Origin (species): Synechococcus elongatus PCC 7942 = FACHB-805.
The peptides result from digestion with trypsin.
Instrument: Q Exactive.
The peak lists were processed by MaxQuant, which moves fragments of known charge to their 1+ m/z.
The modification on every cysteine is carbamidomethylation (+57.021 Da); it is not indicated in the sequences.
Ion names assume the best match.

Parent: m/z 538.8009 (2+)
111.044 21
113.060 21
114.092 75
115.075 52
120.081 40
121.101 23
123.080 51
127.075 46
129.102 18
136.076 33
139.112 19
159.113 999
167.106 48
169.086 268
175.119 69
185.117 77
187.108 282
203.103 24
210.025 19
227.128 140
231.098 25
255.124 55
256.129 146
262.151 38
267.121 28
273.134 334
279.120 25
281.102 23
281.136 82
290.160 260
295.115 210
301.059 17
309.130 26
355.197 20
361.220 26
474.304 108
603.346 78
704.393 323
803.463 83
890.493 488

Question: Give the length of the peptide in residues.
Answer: A total of 10 residues.

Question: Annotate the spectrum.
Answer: a2 159.113; y1 175.119; b2 187.108; internal TE-CO 203.103; internal TE 231.098; b3-H2O 256.129; y2 262.151; b4-H2O 355.197; y3 361.220; y4 474.304; y5 603.346; y6 704.393; y7 803.463; y8 890.493

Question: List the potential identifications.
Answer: {"SVSVTELVSR": "confident"}

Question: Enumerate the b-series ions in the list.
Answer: b2.

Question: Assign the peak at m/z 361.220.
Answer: Peak m/z 361.220 -> y3: the last 3 residues (VSR), charge 1+.

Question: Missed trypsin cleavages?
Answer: Missed cleavages: none.